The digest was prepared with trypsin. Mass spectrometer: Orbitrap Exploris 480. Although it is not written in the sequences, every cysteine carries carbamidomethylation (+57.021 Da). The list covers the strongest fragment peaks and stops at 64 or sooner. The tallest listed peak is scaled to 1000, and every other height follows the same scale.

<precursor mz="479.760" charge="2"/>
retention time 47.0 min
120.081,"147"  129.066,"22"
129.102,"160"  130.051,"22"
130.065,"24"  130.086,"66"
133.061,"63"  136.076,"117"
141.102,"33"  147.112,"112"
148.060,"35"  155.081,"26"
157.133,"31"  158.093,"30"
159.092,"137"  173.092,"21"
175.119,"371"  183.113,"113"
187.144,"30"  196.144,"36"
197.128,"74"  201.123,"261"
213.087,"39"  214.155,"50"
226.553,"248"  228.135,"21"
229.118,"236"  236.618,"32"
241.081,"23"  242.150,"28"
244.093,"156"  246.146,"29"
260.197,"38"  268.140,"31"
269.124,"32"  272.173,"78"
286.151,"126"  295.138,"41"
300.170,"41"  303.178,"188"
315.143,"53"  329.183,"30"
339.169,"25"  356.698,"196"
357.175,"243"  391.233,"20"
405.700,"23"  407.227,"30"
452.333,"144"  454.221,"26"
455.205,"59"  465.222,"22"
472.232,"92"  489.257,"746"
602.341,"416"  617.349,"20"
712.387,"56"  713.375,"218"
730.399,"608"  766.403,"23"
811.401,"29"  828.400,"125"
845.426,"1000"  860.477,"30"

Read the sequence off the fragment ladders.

With a charge of 2+, the precursor at m/z 479.760 amounts to 957.505 Da as a neutral molecule.

From a start of water plus a proton (19.018), the y ions read from the C-terminal end:
y1 175.119: +156.101 = R
y2 303.178: +128.059 = Q
y3 489.257: +186.079 = W
y4 602.341: +113.084 = L/I
y5 730.399: +128.058 = Q
y6 845.426: +115.027 = D
How far from the last y ion to MH+? 113.09 = L/I

Series: b; read from: N-terminus; start: a proton (1.007):
b2 229.118: +228.111 = a gap consistent with D + L/I, or E + V, or M + P
b3 357.175: +128.057 = Q

matched_peptide = IDQIWQR; calculated_mass = 957.503 Da. The steps do not tell L from I, so the letters chosen there are not shown by the ladders.

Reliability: very high
Interpreted peaks: y1-NH3 at 158.093, imm(W) at 159.092, y1 at 175.119, a2 at 201.123, internal QI-CO at 214.155, b2 at 229.118, internal QI at 242.150, internal DQ at 244.093, internal IW-CO at 272.173, y2-NH3 at 286.151, internal IW at 300.170, y2 at 303.178, internal WQ at 315.143, a3 at 329.183, b3-H2O at 339.169, b3 at 357.175, y3-NH3 at 472.232, y3 at 489.257, y4 at 602.341, y5-NH3 at 713.375, y5 at 730.399, y6-NH3 at 828.400, y6 at 845.426